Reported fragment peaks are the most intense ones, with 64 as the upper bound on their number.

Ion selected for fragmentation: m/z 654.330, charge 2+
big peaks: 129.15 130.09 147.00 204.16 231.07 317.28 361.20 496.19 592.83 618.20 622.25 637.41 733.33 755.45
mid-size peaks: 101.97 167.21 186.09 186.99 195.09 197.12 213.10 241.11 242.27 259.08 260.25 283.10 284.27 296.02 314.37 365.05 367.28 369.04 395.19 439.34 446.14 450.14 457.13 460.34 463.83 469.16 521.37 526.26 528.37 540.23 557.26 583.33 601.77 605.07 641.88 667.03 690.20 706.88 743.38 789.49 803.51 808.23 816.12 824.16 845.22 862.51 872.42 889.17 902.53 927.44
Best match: KIM[Oxidation]QTDEEIGK (very strong, 99%)
Modifications: oxidation on M3 | Molecular formula: C54H94N14O21S | Theoretical neutral mass: 1306.6439 Da | Explained intensity: 37% | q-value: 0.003 | Precursor neutral mass: 1306.645 Da
Fragment ions: 129.15 = y1-H2O, 147.00 = y1, 317.28 = y3, 733.33 = b6, 204.16 = y2, 618.20 = b5, 361.20 = a3, 242.27 = b2, 862.51 = b7, 446.14 = y4, 186.09 = y2-H2O, 557.26 = y5-H2O, 460.34 = y8++, 690.20 = y6

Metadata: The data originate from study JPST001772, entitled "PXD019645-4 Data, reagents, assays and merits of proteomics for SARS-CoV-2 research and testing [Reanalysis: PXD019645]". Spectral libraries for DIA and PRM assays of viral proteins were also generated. enzyme=trypsin. Measured on Orbitrap Fusion Lumos. Fragment m/z values are accurate only to about 0.5.